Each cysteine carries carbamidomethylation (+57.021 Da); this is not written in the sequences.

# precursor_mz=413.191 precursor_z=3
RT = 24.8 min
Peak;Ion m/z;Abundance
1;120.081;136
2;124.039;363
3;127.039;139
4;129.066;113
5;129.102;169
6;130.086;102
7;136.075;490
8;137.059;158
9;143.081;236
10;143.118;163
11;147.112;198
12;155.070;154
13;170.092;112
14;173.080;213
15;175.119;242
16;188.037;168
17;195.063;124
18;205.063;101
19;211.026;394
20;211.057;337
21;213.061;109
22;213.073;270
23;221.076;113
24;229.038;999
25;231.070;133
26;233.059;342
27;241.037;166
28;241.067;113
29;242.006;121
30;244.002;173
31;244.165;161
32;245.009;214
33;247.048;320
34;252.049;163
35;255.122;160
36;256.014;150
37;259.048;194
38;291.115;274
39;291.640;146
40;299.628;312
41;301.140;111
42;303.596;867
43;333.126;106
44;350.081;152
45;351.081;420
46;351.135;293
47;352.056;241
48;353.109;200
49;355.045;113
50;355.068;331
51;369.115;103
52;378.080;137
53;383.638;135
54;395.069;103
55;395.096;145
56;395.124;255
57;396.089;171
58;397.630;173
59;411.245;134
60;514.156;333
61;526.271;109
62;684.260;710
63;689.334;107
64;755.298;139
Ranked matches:
  GM(+15.99)VSSAYDHVR (75%)
  something unlisted (25%)
Peaks accounted for: 136.075 immonium Y | 175.119 y1 | 205.063 b2 | 411.245 y3 | 526.271 y4 | 689.334 y5

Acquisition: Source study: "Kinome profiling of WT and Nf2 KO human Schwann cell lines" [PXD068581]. This sample is of Homo sapiens origin. Conditions of this sample: strain: hTERT ipn02.3 2lambda Schwann cell line; material: cultured Schwann cells; genotype: NF2 knockout; clone: NF2 knockout clone 3; medium: DMEM with 10% fetal bovine serum; extract: multiplexed kinase inhibitor bead (MIB) enrichment. Enzyme: trypsin. Instrument: Q Exactive HF, HCD.